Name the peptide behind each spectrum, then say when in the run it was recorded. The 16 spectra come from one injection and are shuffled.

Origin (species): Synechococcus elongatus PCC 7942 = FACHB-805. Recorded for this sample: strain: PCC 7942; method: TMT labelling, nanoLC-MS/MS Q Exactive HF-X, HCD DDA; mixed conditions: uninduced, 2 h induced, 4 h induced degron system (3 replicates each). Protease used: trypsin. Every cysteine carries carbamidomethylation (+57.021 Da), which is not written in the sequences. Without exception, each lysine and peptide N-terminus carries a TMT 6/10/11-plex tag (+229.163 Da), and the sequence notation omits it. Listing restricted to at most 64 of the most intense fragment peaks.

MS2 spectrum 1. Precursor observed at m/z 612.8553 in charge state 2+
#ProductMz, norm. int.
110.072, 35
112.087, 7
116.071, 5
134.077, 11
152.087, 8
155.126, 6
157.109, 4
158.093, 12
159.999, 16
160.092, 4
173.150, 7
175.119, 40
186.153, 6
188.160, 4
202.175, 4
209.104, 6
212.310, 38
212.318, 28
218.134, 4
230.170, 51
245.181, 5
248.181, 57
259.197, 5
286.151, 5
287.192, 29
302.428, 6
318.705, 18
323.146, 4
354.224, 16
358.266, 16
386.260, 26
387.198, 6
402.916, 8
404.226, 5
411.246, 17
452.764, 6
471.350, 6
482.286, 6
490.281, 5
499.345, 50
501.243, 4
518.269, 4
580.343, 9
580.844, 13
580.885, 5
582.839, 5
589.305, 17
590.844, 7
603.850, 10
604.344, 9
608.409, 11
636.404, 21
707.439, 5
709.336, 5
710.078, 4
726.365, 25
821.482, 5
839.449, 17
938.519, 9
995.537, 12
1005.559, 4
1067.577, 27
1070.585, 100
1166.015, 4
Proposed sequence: GVLHANTGAR (99%)
Peak labels: 175.119: y(1), 404.226: y(4), 518.269: y(5), 589.305: y(6), 726.365: y(7), 839.449: y(8), 938.519: y(9), 287.192: b(1), 386.260: b(2), 499.345: b(3), 636.404: b(4), 707.439: b(5), 354.224: b(5)^2+, 821.482: b(6), 411.246: b(6)^2+, 490.281: b(8)^2+, 157.109: y(1)-H2O, 158.093: y(1)-NH3, 286.151: y(3)-NH3, 387.198: y(4)-NH3, 501.243: y(5)-NH3, 709.336: y(7)-NH3, 452.764: b(7)-H2O^2+, 259.197: a(1), 358.266: a(2), 471.350: a(3), 608.409: a(4), 603.850: precursor-H2O^2+, 604.344: precursor-NH3^2+, 209.104: HA internal, 323.146: HAN internal, 110.072: imm. H, 112.087: imm. R-NH3, 230.170: whole tag
Retention time: 15.9 min

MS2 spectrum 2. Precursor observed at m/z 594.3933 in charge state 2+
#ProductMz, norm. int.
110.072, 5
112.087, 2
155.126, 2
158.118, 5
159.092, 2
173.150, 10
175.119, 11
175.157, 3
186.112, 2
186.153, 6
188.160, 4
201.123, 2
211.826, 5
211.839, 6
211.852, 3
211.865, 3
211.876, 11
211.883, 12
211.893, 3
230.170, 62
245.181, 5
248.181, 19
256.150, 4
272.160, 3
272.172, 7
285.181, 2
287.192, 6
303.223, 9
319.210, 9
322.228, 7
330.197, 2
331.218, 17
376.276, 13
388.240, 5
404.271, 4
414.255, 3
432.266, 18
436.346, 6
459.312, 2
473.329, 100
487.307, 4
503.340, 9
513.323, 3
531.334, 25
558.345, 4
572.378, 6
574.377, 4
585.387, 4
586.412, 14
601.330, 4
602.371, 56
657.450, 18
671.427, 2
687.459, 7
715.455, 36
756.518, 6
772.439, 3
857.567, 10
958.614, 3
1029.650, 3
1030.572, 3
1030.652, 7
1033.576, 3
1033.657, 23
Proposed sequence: TTVALPK (99%)
Peak labels: 376.276: y(1), 473.329: y(2), 586.412: y(3), 657.450: y(4), 756.518: y(5), 857.567: y(6), 331.218: b(1), 432.266: b(2), 531.334: b(3), 602.371: b(4), 715.455: b(5), 414.255: b(2)-H2O, 513.323: b(3)-H2O, 303.223: a(1), 404.271: a(2), 503.340: a(3), 574.377: a(4), 687.459: a(5), 585.387: precursor-H2O^2+, 201.123: TV internal, 272.160: TVA internal, 230.170: whole tag
Retention time: 41.6 min

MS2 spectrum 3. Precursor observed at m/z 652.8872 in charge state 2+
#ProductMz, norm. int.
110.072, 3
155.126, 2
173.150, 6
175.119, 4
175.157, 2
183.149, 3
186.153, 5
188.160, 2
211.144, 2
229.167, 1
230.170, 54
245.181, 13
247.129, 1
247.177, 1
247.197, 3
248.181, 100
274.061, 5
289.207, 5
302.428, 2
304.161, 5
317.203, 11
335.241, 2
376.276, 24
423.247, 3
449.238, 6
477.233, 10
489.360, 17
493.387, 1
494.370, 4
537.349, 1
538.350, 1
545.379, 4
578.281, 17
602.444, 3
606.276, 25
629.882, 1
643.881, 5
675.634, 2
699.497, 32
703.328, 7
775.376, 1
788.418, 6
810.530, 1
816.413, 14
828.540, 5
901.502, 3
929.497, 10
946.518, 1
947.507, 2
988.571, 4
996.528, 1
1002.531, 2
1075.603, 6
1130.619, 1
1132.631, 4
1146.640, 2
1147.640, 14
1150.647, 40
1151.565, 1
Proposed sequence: SCEPILK (99%)
Peak labels: 376.276: y(1), 489.360: y(2), 602.444: y(3), 699.497: y(4), 828.540: y(5), 988.571: y(6), 317.203: b(1), 477.233: b(2), 606.276: b(3), 703.328: b(4), 816.413: b(5), 929.497: b(6), 810.530: y(5)-H2O, 289.207: a(1), 449.238: a(2), 578.281: a(3), 788.418: a(5), 901.502: a(6), 643.881: precursor-H2O^2+, 230.170: whole tag
Retention time: 38.7 min

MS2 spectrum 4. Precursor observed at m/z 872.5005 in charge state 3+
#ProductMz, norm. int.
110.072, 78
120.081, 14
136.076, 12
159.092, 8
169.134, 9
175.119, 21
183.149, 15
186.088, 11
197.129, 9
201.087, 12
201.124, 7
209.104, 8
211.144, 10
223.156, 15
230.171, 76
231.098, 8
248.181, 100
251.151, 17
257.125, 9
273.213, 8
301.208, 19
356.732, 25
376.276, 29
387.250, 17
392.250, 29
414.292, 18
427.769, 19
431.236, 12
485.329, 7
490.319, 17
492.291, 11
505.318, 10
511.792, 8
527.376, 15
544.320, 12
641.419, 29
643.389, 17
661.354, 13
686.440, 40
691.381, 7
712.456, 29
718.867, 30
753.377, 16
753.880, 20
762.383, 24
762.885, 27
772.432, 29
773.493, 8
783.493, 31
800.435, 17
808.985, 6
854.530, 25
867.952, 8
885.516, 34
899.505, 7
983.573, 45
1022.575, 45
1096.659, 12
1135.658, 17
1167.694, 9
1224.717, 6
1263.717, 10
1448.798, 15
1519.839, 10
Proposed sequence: AILNAAAELAGQQIHLEVLGQAR (99%)
Peak labels: 175.119: y(1), 431.236: y(4), 544.320: y(5), 643.389: y(6), 772.432: y(7), 885.516: y(8), 1022.575: y(9), 511.792: y(9)^2+, 1135.658: y(10), 1263.717: y(11), 1448.798: y(13), 1519.839: y(14), 301.208: b(1), 414.292: b(2), 527.376: b(3), 641.419: b(4), 712.456: b(5), 783.493: b(6), 854.530: b(7), 983.573: b(8), 1096.659: b(9), 1167.694: b(10), 1224.717: b(11), 273.213: a(1), 186.088: NA internal, 201.087: AE internal, 223.156: IH-CO internal, 251.151: IH internal, 257.125: QQ internal, 492.291: QIHL internal, 110.072: imm. H, 230.171: whole tag
Retention time: 89.0 min

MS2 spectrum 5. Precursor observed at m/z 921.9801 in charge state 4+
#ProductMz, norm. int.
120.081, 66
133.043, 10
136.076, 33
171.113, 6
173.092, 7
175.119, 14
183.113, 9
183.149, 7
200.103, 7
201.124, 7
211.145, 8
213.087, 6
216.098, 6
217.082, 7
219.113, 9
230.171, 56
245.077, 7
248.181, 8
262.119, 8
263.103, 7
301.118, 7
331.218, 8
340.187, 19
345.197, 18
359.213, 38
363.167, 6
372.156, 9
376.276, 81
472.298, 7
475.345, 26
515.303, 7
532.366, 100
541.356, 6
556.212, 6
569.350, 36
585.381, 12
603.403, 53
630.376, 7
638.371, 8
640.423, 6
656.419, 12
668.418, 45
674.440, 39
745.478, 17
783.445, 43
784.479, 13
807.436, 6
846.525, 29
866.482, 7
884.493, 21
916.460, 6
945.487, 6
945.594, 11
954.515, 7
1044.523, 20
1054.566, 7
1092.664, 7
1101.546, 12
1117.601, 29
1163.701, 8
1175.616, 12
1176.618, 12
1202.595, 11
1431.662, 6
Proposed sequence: EPLVDTCGTGGDGAETFNISTAVAFVTAAAGVK (99%)
Peak labels: 376.276: y(1), 475.345: y(2), 532.366: y(3), 603.403: y(4), 674.440: y(5), 745.478: y(6), 846.525: y(7), 945.594: y(8), 1092.664: y(9), 1163.701: y(10), 359.213: b(1), 569.350: b(3), 668.418: b(4), 783.445: b(5), 884.493: b(6), 1044.523: b(7), 1101.546: b(8), 1202.595: b(9), 1431.662: b(12), 1176.618: y(22)-NH3^2+, 866.482: b(6)-H2O, 331.218: a(1), 541.356: a(3), 640.423: a(4), 171.113: AV internal, 173.092: TA internal, 183.113: IS-H2O internal, 183.149: PL-CO internal, 200.103: AAG internal, 201.124: IS internal, 211.145: PL internal, 216.098: GTG internal, 217.082: DT internal, 219.113: AF internal, 262.119: FN internal, 363.167: TFN internal, 120.081: imm. F, 133.043: imm. C(cam), 230.171: whole tag
Probably mixed in: LELAQFDELAAFAQFASDLDKATQNQLAR [z=4] - 175.119: y(1), 472.298: b(2), 585.381: b(3), 656.419: b(4), 784.479: b(5), 1175.616: b(8)
Retention time: 119.5 min

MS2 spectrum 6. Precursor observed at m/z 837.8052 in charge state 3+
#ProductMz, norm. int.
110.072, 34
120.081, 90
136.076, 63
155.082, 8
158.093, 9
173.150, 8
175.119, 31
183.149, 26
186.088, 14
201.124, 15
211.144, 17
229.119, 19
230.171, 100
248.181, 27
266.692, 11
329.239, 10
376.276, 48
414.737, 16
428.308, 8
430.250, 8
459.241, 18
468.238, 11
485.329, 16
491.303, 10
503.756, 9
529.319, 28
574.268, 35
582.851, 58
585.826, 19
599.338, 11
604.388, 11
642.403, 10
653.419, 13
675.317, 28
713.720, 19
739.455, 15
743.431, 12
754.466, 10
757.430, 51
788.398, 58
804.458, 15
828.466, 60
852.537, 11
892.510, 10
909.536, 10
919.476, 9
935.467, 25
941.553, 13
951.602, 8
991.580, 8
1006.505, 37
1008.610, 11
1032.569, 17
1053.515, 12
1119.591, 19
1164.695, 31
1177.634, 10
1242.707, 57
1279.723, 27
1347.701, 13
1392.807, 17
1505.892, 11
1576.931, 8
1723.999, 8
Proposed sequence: GGDDTLFALIDGVVTFERK (99%)
Peak labels: 376.276: y(1), 266.692: y(2)^2+, 909.536: y(5), 1008.610: y(6), 1164.695: y(8), 582.851: y(8)^2+, 1279.723: y(9), 1392.807: y(10), 1505.892: y(11), 1576.931: y(12), 1723.999: y(13), 459.241: b(3), 574.268: b(4), 675.317: b(5), 788.398: b(6), 935.467: b(7), 1006.505: b(8), 1119.591: b(9), 1347.701: b(11), 892.510: y(5)-NH3, 991.580: y(6)-NH3, 201.124: VT internal, 229.119: ID internal, 120.081: imm. F, 230.171: whole tag
Retention time: 102.5 min

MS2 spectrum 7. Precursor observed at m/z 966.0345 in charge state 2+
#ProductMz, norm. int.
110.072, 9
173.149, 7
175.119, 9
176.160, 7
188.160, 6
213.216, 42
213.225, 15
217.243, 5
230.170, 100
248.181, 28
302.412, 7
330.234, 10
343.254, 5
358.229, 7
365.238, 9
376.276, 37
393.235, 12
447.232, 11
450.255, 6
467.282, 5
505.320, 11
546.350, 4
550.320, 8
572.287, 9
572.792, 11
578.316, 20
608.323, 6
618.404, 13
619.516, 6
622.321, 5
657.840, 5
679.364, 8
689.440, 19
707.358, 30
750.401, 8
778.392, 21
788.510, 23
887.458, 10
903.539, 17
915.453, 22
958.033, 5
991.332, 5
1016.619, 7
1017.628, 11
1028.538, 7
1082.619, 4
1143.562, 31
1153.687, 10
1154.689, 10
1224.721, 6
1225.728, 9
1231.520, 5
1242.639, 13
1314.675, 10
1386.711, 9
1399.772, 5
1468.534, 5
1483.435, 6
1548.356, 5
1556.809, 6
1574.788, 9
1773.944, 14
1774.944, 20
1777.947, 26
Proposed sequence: YGQEAHLDVALEK (99%)
Peak labels: 376.276: y(1), 505.320: y(2), 618.404: y(3), 689.440: y(4), 788.510: y(5), 903.539: y(6), 1016.619: y(7), 1153.687: y(8), 1224.721: y(9), 393.235: b(1), 450.255: b(2), 578.316: b(3), 707.358: b(4), 778.392: b(5), 915.453: b(6), 1028.538: b(7), 1143.562: b(8), 572.287: b(8)^2+, 1242.639: b(9), 365.238: a(1), 550.320: a(3), 679.364: a(4), 750.401: a(5), 887.458: a(6), 110.072: imm. H, 230.170: whole tag, 572.792: b(8)^2+ iso1, 1154.689: y(8) iso1, 1225.728: y(9) iso1
Retention time: 48.4 min

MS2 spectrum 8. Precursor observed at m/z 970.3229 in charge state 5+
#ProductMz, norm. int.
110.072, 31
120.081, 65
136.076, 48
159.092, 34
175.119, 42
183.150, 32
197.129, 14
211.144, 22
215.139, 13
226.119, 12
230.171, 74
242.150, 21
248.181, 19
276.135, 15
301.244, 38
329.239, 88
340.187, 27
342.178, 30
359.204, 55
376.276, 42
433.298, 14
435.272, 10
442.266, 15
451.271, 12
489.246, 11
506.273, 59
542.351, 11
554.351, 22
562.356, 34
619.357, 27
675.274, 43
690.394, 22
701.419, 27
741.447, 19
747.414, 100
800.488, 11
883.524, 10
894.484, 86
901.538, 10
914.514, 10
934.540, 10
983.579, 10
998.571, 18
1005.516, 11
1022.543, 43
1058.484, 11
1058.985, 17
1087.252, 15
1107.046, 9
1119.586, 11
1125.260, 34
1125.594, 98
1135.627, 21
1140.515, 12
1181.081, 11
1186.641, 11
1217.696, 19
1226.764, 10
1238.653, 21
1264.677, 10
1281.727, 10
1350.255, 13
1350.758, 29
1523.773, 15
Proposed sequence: VPQFVTLFGEYKQPLLDQHPYGAGNDPLEIQFGAIFPSR (99%)
Peak labels: 175.119: y(1), 359.204: y(3), 506.273: y(4), 619.357: y(5), 690.394: y(6), 747.414: y(7), 894.484: y(8), 1022.543: y(9), 1135.627: y(10), 1264.677: y(11), 329.239: b(1), 554.351: b(3), 701.419: b(4), 800.488: b(5), 901.538: b(6), 934.540: b(12)^2+, 998.571: b(13)^2+, 1217.696: b(17)^2+, 1281.727: b(18)^2+, 1350.255: b(19)^2+, 1125.260: b(26)^3+, 342.178: y(3)-NH3, 489.246: y(4)-NH3, 1005.516: y(9)-NH3, 883.524: b(6)-H2O, 301.244: a(1), 183.150: PL-CO internal, 197.129: TL-H2O internal, 211.144: PL internal, 215.139: TL internal, 226.119: PQ internal, 242.150: IQ internal, 276.135: QF internal, 340.187: PLE internal, 110.072: imm. H, 120.081: imm. F, 136.076: imm. Y, 230.171: whole tag, 1125.594: b(26)^3+ iso1, 1350.758: b(19)^2+ iso1
Retention time: 105.1 min

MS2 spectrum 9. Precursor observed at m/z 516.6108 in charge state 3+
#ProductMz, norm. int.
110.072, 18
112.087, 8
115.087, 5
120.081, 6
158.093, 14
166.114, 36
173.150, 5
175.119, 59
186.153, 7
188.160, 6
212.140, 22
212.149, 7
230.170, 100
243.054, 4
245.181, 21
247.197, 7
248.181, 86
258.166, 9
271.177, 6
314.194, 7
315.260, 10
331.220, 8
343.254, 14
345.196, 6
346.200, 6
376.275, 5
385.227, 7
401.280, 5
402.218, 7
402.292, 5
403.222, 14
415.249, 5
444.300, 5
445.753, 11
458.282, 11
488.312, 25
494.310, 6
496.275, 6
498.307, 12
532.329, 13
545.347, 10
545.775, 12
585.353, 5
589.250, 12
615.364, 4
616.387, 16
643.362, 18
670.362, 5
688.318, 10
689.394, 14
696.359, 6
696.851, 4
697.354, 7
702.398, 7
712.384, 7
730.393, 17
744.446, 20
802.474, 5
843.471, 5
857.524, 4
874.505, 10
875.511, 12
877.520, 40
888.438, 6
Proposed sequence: LDGQSIVCDRR (99%)
Peak labels: 175.119: y(1), 331.220: y(2), 166.114: y(2)^2+, 545.775: y(9)^2+, 343.254: b(1), 458.282: b(2), 643.362: b(4), 730.393: b(5), 843.471: b(6), 158.093: y(1)-NH3, 314.194: y(2)-NH3, 589.250: y(4)-NH3, 688.318: y(5)-NH3, 888.438: y(7)-NH3, 712.384: b(5)-H2O, 315.260: a(1), 615.364: a(4), 702.398: a(5), 112.087: imm. R-NH3, 230.170: whole tag
Probably mixed in: ITTAQLR [z=2] - 444.300: b(2), 545.347: b(3), 616.387: b(4), 689.394: y(6), 744.446: b(5), 857.524: b(6)
Retention time: 31.1 min

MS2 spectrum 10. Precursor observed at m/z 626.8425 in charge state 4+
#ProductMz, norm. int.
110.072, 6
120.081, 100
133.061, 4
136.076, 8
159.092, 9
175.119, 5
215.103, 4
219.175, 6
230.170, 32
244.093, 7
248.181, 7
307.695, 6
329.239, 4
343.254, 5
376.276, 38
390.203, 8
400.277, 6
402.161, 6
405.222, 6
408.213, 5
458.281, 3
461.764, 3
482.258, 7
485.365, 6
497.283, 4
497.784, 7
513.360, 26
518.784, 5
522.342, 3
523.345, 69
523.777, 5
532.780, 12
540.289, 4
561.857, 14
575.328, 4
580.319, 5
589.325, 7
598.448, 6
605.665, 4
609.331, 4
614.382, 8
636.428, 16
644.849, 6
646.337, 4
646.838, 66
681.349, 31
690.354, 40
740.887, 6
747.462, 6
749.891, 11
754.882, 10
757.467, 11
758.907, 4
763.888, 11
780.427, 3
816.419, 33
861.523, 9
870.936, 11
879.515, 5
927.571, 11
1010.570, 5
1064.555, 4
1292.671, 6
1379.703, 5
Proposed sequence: RLDYGETIDSFVDQLFK (99%)
Peak labels: 376.276: y(1), 523.345: y(2), 636.428: y(3), 879.515: y(5), 614.382: b(3), 307.695: b(3)^2+, 482.258: b(6)^2+, 1064.555: b(7), 532.780: b(7)^2+, 589.325: b(8)^2+, 1292.671: b(9), 646.838: b(9)^2+, 1379.703: b(10), 690.354: b(10)^2+, 763.888: b(11)^2+, 870.936: b(13)^2+, 747.462: y(4)-NH3, 523.777: b(7)-H2O^2+, 580.319: b(8)-H2O^2+, 681.349: b(10)-H2O^2+, 754.882: b(11)-H2O^2+, 215.103: VD internal, 244.093: DQ internal, 120.081: imm. F, 136.076: imm. Y, 230.170: whole tag
Retention time: 97.8 min

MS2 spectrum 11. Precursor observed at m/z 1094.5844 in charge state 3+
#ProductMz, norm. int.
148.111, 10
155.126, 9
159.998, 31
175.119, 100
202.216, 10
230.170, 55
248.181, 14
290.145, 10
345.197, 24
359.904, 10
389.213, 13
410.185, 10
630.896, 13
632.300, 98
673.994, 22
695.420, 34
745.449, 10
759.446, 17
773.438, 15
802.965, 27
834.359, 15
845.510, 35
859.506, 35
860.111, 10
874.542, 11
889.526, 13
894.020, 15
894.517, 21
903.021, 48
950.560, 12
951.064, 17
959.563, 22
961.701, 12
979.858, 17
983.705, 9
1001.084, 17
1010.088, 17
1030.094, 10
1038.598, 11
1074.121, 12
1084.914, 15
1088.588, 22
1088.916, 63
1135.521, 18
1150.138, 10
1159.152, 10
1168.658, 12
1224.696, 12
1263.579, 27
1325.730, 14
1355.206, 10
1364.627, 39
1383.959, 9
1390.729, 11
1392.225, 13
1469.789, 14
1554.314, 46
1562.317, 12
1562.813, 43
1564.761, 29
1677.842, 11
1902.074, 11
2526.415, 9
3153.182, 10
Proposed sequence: DKGSGKEQSISITGASTLSDNEVDR (99%)
Peak labels: 175.119: y(1), 290.145: y(2), 389.213: y(3), 632.300: y(5), 834.359: y(7), 1135.521: y(10), 1263.579: y(12), 1364.627: y(13), 1677.842: y(16), 979.858: y(24)^3+, 345.197: b(1), 630.896: b(6)^2+, 695.420: b(7)^2+, 759.446: b(8)^2+, 802.965: b(9)^2+, 859.506: b(10)^2+, 903.021: b(11)^2+, 959.563: b(12)^2+, 1010.088: b(13)^2+, 1038.598: b(14)^2+, 1074.121: b(15)^2+, 1224.696: b(18)^2+, 1325.730: b(20)^2+, 1554.314: b(24)^2+, 894.020: b(11)-H2O^2+, 950.560: b(12)-H2O^2+, 1001.084: b(13)-H2O^2+, 1030.094: b(14)-NH3^2+, 1159.152: b(17)-H2O^2+, 1088.588: precursor-H2O^3+, 1088.916: precursor-NH3^3+, 230.170: whole tag, 894.517: b(11)-H2O^2+ iso1, 951.064: b(12)-H2O^2+ iso1
Retention time: 43.6 min

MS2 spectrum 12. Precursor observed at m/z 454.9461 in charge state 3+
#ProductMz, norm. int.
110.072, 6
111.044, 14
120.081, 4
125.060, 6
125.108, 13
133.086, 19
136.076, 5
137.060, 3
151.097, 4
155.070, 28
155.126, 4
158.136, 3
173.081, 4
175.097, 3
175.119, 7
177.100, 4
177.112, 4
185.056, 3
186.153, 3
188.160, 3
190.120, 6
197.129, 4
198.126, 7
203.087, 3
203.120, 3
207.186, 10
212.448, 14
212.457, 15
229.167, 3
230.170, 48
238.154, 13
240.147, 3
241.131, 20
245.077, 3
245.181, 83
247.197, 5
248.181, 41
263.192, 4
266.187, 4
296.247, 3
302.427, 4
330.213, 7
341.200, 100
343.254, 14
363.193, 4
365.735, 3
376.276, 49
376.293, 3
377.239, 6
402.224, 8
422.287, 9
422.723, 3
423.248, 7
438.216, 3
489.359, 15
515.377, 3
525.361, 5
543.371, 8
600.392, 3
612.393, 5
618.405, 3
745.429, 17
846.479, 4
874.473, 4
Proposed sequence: LLSSDELK (99%)
Peak labels: 376.276: y(1), 489.359: y(2), 245.181: y(2)^2+, 618.405: y(3), 343.254: b(1), 543.371: b(3), 745.429: b(5), 874.473: b(6), 600.392: y(3)-H2O, 402.224: y(5)-NH3^2+, 525.361: b(3)-H2O, 612.393: b(4)-H2O, 515.377: a(3), 846.479: a(6), 230.170: whole tag
Retention time: 55.4 min

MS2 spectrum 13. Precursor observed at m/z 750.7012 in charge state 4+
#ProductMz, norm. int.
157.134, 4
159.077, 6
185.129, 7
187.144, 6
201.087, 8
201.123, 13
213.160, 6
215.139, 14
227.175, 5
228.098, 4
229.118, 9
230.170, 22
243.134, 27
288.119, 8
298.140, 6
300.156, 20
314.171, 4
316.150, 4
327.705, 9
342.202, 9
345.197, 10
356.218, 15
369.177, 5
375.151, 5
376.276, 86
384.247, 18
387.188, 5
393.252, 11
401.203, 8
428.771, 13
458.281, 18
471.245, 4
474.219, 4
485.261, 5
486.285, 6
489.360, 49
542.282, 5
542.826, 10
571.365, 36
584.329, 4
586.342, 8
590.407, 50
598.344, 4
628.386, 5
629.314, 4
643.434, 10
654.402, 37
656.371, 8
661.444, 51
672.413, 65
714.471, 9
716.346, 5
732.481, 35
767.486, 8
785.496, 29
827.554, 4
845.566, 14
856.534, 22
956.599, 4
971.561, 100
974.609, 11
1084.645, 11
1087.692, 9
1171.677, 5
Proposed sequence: DLLTLADLSSAEVLEILELAATLK (90%)
Peak labels: 376.276: y(1), 489.360: y(2), 590.407: y(3), 661.444: y(4), 732.481: y(5), 845.566: y(6), 974.609: y(7), 1087.692: y(8), 345.197: b(1), 458.281: b(2), 571.365: b(3), 672.413: b(4), 785.496: b(5), 856.534: b(6), 971.561: b(7), 1084.645: b(8), 1171.677: b(9), 643.434: y(4)-H2O, 714.471: y(5)-H2O, 827.554: y(6)-H2O, 956.599: y(7)-H2O, 654.402: b(4)-H2O, 767.486: b(5)-H2O, 157.134: LA-CO internal, 159.077: SA internal, 185.129: LA internal, 187.144: LT-CO internal, 201.087: AE internal, 201.123: LS internal, 213.160: VL internal, 215.139: LT internal, 227.175: LL internal, 229.118: DL internal, 243.134: LE internal, 288.119: SAE internal, 298.140: DLS-H2O internal, 300.156: LAD internal, 314.171: ELA internal, 316.150: DLS internal, 342.202: EVL internal, 356.218: LEI internal, 375.151: SSAE internal, 387.188: ADLS internal, 401.203: TLAD internal, 471.245: EVLE internal, 485.261: EILE internal, 230.170: whole tag
Retention time: 122.9 min

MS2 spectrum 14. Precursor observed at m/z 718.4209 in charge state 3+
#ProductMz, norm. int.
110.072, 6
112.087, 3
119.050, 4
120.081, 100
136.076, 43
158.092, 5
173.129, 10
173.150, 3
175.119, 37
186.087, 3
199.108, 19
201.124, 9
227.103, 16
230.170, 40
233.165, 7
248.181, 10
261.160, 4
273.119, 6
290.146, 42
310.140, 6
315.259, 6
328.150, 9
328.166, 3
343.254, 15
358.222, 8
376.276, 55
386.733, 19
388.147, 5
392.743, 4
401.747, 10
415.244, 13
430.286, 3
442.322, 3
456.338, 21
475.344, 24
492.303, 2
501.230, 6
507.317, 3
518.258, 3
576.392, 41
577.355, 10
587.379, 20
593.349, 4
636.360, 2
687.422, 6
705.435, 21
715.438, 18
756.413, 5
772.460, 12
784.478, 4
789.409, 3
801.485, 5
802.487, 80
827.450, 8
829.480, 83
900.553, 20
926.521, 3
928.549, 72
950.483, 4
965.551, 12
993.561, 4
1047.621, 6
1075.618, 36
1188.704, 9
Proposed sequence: ILMQGGVFLYPETVK (99%)
Peak labels: 376.276: y(1), 475.344: y(2), 576.392: y(3), 705.435: y(4), 802.487: y(5), 401.747: y(5)^2+, 965.551: y(6), 343.254: b(1), 456.338: b(2), 587.379: b(3), 715.438: b(4), 772.460: b(5), 829.480: b(6), 928.549: b(7), 1075.618: b(8), 1188.704: b(9), 687.422: y(4)-H2O, 784.478: y(5)-H2O, 392.743: y(5)-H2O^2+, 315.259: a(1), 801.485: a(6), 900.553: a(7), 1047.621: a(8), 158.092: QG-CO internal, 173.129: TV-CO internal, 186.087: QG internal, 199.108: PE-CO internal, 201.124: TV internal, 227.103: PE internal, 233.165: FL-CO internal, 261.160: FL internal, 310.140: PET-H2O internal, 328.150: PET internal, 120.081: imm. F, 136.076: imm. Y, 230.170: whole tag
Retention time: 87.8 min

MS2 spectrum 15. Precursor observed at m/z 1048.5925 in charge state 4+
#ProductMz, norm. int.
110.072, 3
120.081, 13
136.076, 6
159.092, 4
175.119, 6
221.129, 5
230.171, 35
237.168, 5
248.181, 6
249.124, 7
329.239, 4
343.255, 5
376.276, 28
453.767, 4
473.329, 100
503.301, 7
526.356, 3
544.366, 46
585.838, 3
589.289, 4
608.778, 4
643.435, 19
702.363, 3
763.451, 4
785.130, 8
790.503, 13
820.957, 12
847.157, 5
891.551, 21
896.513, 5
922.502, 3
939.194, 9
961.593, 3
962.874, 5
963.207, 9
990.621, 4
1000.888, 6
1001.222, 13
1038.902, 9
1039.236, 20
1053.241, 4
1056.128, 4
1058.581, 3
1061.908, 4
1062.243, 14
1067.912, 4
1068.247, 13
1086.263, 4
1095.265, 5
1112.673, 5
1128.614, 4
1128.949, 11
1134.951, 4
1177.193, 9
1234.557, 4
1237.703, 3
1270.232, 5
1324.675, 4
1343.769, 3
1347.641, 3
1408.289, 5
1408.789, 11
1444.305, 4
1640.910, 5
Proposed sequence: LNTVVREELLEDKLLEWFEANNSVTFVAPK (99%)
Peak labels: 376.276: y(1), 473.329: y(2), 237.168: y(2)^2+, 544.366: y(3), 643.435: y(4), 790.503: y(5), 891.551: y(6), 990.621: y(7), 343.255: b(1), 585.838: b(8)^2+, 763.451: b(11)^2+, 1640.910: b(12), 820.957: b(12)^2+, 1056.128: b(14)^2+, 1112.673: b(15)^2+, 1177.193: b(16)^2+, 785.130: b(16)^3+, 1270.232: b(17)^2+, 847.157: b(17)^3+, 1343.769: b(18)^2+, 1408.289: b(19)^2+, 939.194: b(19)^3+, 962.874: b(20)^3+, 1000.888: b(21)^3+, 1038.902: b(22)^3+, 1067.912: b(23)^3+, 526.356: y(3)-H2O, 221.129: TF-CO internal, 249.124: TF internal, 120.081: imm. F, 159.092: imm. W, 230.171: whole tag, 963.207: b(20)^3+ iso1, 1001.222: b(21)^3+ iso1, 1039.236: b(22)^3+ iso1, 1068.247: b(23)^3+ iso1, 1408.789: b(19)^2+ iso1
Retention time: 103.2 min

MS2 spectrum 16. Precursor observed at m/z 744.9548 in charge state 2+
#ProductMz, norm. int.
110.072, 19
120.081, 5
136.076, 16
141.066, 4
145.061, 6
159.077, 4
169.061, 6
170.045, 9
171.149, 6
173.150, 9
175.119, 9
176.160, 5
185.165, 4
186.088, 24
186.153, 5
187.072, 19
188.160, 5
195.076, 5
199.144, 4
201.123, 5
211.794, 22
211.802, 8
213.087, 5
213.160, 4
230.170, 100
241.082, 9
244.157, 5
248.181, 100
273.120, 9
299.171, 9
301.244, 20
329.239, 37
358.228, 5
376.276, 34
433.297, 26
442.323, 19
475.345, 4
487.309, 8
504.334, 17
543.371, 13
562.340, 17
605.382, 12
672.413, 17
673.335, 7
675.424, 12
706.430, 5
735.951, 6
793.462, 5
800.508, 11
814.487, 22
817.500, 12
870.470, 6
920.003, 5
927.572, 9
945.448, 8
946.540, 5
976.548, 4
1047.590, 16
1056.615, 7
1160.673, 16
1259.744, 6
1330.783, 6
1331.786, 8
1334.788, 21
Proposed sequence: VLTEAAIEGK (99%)
Peak labels: 376.276: y(1), 433.297: y(2), 562.340: y(3), 675.424: y(4), 817.500: y(6), 946.540: y(7), 1047.590: y(8), 1160.673: y(9), 329.239: b(1), 442.323: b(2), 543.371: b(3), 672.413: b(4), 814.487: b(6), 927.572: b(7), 1056.615: b(8), 301.244: a(1), 735.951: precursor-H2O^2+, 230.170: whole tag
Retention time: 55.0 min